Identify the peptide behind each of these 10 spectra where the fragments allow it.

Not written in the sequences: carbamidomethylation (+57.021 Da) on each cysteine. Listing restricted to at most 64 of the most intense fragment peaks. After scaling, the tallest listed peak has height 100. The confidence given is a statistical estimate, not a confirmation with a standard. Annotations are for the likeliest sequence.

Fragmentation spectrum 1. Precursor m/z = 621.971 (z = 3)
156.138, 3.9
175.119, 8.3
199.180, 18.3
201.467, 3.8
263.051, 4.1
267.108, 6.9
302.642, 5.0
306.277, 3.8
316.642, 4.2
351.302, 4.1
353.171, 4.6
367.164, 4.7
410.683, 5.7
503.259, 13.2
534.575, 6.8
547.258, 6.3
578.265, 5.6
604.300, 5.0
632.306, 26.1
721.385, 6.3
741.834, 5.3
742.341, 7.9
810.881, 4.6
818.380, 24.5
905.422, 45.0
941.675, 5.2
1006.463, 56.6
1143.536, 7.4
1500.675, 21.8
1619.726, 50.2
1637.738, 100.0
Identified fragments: 175.119 y1; 199.180 a2; 267.108 int HE; 503.259 y4; 604.300 b5-H2O; 632.306 y5; 721.385 b6; 741.834 y12-H2O^2+; 742.341 y12-H2O^2+ M+1; 818.380 y6; 905.422 y7; 1006.463 y8; 1143.536 y9; 1500.675 y12; 1619.726 y13-H2O; 1637.738 y13
Best match: LLHEEVHTSWEEAQR [0.99]
Molecular formula: C81H122N24O27
Intensity explained: 85%

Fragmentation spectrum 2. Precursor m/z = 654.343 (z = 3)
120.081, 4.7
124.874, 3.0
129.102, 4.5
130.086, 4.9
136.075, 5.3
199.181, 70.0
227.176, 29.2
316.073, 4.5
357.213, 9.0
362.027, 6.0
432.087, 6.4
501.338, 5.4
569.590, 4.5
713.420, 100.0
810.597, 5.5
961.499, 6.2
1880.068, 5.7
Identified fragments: 129.102 y1-H2O; 130.086 y1-NH3; 357.213 y6^2+; 713.420 y6
Best match: KCSQRPTTSTTPLQEVK [0.60]; else another sequence or form [0.40]

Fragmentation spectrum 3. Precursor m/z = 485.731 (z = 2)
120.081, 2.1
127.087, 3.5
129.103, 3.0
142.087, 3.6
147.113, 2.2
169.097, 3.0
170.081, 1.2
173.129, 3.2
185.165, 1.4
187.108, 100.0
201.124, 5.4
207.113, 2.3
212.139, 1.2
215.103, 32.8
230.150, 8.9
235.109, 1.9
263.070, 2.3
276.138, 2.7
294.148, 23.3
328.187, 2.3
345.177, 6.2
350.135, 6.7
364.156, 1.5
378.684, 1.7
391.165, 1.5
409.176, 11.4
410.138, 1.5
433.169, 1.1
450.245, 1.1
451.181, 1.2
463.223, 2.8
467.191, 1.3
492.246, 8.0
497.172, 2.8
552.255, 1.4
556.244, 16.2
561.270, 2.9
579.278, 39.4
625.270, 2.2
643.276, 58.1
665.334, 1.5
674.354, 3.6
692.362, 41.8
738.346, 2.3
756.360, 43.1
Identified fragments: 120.081 Imm-F; 129.103 y1-H2O; 147.113 y1; 173.129 int IS-CO; 187.108 a2; 201.124 int IS; 207.113 int SF-CO; 215.103 b2; 230.150 y2-CH4SO; 235.109 int SF; 263.070 int DM[Oxidation]; 276.138 y2-H2O; 294.148 y2; 328.187 b3; 345.177 y3-CH4SO; 350.135 int SFD; 378.684 y6^2+; 391.165 y3-H2O; 409.176 y3; 410.138 int FDM[Oxidation]; 463.223 int ISFD; 492.246 y4-CH4SO; 497.172 int SFDM[Oxidation]; 556.244 y4; 579.278 y5-CH4SO; 625.270 y5-H2O; 643.276 y5; 692.362 y6-CH4SO; 738.346 y6-H2O; 756.360 y6
Best match: DVISFDM[Oxidation]K [0.99]
Molecular formula: C42H67N9O15S
Intensity explained: 94%

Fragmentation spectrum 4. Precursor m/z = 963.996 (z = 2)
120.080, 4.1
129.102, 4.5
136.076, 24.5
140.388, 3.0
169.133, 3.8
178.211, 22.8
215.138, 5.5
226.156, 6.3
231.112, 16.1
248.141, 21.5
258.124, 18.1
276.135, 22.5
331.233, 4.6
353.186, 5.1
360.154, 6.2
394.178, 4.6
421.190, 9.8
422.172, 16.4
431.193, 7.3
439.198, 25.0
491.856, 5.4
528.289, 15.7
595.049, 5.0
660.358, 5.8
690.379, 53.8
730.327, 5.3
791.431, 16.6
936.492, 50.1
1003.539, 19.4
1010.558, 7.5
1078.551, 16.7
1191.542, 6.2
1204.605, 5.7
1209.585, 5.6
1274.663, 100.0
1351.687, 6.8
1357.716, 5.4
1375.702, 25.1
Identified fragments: 120.080 Imm-F; 129.102 y1-H2O; 136.076 Imm-Y; 215.138 int LT; 248.141 a2; 258.124 b2-H2O; 276.135 b2; 331.233 y3; 360.154 int PFD; 421.190 b3-H2O; 422.172 b3-NH3; 431.193 int PFDA; 439.198 b3; 690.379 y6; 791.431 y7; 1078.551 y10; 1274.663 y12; 1357.716 y13-H2O; 1375.702 y13
Best match: QFYLTPVDTATPFDALK [0.99]
Molecular formula: C91H135N19O27
Intensity explained: 66%
From protein: Large ribosomal subunit protein mL50 (LOC113508802, A0A7E5X3E0)

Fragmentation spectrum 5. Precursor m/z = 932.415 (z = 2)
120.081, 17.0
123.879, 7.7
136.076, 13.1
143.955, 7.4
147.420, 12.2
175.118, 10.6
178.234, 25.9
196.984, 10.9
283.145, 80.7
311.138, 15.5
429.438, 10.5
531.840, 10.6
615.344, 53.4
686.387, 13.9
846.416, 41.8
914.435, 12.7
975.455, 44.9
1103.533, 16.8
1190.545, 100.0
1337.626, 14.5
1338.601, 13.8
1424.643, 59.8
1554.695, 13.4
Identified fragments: 120.081 Imm-F; 136.076 Imm-Y; 175.118 y1; 283.145 a2; 311.138 b2; 615.344 y5; 686.387 y6; 846.416 y7; 975.455 y8; 1190.545 y10; 1337.626 y11; 1424.643 y12
Best match: FYESFSQECAPEITR [0.99]
Molecular formula: C82H118N20O28S
Intensity explained: 77%
From protein: Probable ATP-dependent RNA helicase spindle-E (LOC113498636, A0A7E5W1P0)

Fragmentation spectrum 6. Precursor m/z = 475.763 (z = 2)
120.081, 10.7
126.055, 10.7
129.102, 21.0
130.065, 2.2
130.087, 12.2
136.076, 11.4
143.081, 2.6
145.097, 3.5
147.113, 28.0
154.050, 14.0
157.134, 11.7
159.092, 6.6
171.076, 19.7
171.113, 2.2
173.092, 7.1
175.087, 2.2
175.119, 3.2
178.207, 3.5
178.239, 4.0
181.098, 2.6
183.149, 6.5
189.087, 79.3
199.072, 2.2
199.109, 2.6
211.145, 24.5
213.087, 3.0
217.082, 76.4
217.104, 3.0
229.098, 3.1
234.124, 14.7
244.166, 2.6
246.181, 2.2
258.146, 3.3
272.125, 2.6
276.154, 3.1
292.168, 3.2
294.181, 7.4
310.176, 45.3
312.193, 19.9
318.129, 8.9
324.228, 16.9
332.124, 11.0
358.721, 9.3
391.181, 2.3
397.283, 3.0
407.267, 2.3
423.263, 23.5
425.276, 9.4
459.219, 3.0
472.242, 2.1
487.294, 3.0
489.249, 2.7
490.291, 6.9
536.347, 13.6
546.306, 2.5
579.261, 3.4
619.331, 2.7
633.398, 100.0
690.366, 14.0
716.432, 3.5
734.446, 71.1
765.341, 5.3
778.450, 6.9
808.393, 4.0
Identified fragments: 129.102 y1-H2O; 130.087 y1-NH3; 136.076 Imm-Y; 147.113 y1; 171.113 int TP-CO; 181.098 int TP-H2O; 183.149 int PL-CO; 189.087 a2; 199.072 b2-H2O; 199.109 int TP; 211.145 int PL; 217.082 b2; 292.168 y2-H2O; 294.181 int TPL-H2O; 310.176 y2; 312.193 int TPL; 318.129 b3; 324.228 int PLI; 358.721 y6-H2O^2+; 423.263 y3; 425.276 int TPLI; 487.294 int PLIY; 536.347 y4; 633.398 y5; 716.432 y6-H2O; 734.446 y6
Best match: SETPLIYK [0.99]
Molecular formula: C44H71N9O14
Intensity explained: 74%

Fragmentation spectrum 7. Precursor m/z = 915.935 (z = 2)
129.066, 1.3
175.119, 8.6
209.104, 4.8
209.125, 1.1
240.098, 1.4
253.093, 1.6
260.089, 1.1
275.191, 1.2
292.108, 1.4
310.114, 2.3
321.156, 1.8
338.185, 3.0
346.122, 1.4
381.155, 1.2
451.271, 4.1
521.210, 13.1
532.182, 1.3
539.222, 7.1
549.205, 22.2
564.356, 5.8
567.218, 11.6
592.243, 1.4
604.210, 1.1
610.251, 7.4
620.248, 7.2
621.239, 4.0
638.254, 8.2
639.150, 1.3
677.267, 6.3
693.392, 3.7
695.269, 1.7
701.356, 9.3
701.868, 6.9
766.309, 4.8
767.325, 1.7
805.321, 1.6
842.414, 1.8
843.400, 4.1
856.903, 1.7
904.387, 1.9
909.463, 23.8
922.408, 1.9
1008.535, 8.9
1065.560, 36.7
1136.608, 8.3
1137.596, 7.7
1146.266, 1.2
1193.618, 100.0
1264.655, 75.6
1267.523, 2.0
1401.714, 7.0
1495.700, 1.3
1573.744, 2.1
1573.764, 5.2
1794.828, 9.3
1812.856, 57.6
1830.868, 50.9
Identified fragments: 129.066 int AG; 175.119 y1; 209.104 int HA; 240.098 b2-H2O; 253.093 int DH; 310.114 int GDH; 321.156 y2-NH3; 338.185 y2; 381.155 int GDHA; 451.271 y3; 539.222 a5; 549.205 b5-H2O; 564.356 y4; 567.218 b5; 620.248 b6-H2O; 621.239 b6-NH3; 638.254 b6; 677.267 b7-H2O; 693.392 y5; 695.269 b7; 701.356 y13^2+; 766.309 b8; 805.321 b9-H2O; 842.414 y16-H2O^2+; 904.387 b10-H2O; 909.463 y7; 922.408 b10; 1008.535 y8; 1065.560 y9; 1136.608 y10; 1193.618 y11; 1264.655 y12; 1267.523 b13; 1401.714 y13; 1573.764 y15; 1830.868 p
Best match: EQGDHAGAGVSEEILYR [0.99]
Molecular formula: C77H119N23O29
Intensity explained: 78%
From protein: Phenylalanine--tRNA ligase beta subunit (LOC113507104, A0A7E5WY30)

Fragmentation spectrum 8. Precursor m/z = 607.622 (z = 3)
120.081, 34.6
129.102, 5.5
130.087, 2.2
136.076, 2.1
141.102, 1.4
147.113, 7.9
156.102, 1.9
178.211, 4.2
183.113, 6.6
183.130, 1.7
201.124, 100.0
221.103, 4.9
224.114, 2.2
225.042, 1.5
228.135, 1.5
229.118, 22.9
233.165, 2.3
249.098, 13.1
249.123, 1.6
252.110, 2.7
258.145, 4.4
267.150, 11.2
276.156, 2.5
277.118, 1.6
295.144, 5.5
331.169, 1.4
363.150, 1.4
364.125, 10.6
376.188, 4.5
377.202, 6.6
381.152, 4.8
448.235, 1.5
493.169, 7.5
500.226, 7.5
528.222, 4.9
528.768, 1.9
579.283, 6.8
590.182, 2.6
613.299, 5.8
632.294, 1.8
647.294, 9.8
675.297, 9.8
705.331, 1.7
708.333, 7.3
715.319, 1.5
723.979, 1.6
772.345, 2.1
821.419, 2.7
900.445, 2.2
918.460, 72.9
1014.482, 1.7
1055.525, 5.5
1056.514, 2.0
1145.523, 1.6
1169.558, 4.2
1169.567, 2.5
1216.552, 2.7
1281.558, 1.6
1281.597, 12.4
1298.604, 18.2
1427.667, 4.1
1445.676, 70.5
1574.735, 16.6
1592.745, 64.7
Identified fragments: 120.081 Imm-F; 129.102 y1-H2O; 130.087 y1-NH3; 147.113 y1; 201.124 a2; 224.114 int NH-CO; 229.118 b2; 249.123 int FE-CO; 252.110 int NH; 258.145 y2-H2O; 267.150 int FF-CO; 276.156 y2; 277.118 int FE; 295.144 int FF; 376.188 b3; 377.202 y3; 381.152 int ENH; 448.235 y4; 528.222 int FENH; 579.283 y5; 708.333 y6; 821.419 y7; 900.445 y8-H2O; 918.460 y8; 1055.525 y9; 1169.558 y10; 1281.597 y11-NH3; 1298.604 y11; 1427.667 y12-H2O; 1445.676 y12; 1574.735 y13-H2O; 1592.745 y13
Best match: DLFFENHPIEMATEK [0.99]
Molecular formula: C82H121N19O26S
Intensity explained: 81%

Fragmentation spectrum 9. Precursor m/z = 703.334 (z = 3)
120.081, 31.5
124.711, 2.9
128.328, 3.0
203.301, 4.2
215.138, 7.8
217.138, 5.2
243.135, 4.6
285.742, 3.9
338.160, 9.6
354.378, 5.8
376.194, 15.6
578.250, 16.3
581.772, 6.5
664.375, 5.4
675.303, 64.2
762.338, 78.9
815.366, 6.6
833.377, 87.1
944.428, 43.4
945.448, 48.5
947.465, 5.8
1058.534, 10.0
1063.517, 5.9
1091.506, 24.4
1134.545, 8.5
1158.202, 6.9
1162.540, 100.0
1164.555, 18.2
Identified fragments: 120.081 Imm-F; 215.138 int IE-CO; 243.135 int IE; 338.160 y6^2+; 376.194 y3; 578.250 y5; 581.772 b10^2+; 675.303 y6; 762.338 y7; 815.366 y8-H2O; 833.377 y8; 944.428 b8; 1091.506 b9; 1134.545 a10; 1162.540 b10; 1164.555 y11
Best match: EREAIESEFAIASPSDSNR [0.90]
Molecular formula: C87H138N26O35
Intensity explained: 83%

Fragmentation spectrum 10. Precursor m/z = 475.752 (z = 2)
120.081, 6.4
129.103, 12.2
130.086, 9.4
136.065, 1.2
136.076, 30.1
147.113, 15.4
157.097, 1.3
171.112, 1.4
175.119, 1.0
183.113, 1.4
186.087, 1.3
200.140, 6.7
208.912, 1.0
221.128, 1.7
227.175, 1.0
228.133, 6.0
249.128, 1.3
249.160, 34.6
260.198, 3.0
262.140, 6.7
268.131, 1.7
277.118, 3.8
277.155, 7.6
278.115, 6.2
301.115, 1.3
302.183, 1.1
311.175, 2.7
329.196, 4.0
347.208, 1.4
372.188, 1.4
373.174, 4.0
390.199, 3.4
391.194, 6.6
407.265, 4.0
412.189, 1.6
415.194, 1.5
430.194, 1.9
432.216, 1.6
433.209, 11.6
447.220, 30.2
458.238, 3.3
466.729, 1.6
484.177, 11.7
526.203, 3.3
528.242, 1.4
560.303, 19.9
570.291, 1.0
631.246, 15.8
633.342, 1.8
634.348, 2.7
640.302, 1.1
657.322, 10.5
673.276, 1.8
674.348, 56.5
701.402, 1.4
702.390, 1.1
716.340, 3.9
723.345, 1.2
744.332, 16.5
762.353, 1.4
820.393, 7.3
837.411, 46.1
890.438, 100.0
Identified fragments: 129.103 y1-H2O; 130.086 y1-NH3; 136.076 Imm-Y; 147.113 y1; 171.112 int LG; 186.087 int GQ; 200.140 int NL-CO; 228.133 int NL; 249.160 a2; 262.140 y2; 277.155 b2; 278.115 int YN; 301.115 int GQD; 372.188 y3-H2O; 373.174 y3-NH3; 390.199 y3; 391.194 b3; 430.194 y4-NH3; 447.220 y4; 560.303 y5; 657.322 y6-NH3; 674.348 y6; 837.411 y7
Best match: IYNLGQDK [0.99]
Molecular formula: C42H67N11O14
Intensity explained: 58%

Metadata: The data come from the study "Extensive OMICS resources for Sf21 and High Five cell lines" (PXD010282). Species in the dataset: Spodoptera frugiperda and Trichoplusia ni. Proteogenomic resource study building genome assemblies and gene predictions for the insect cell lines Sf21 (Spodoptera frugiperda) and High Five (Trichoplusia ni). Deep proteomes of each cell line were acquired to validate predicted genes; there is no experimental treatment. Proteins were subjected to digestion with trypsin. Fragment m/z values are singly charged equivalents where a charge could be assigned, and as recorded otherwise.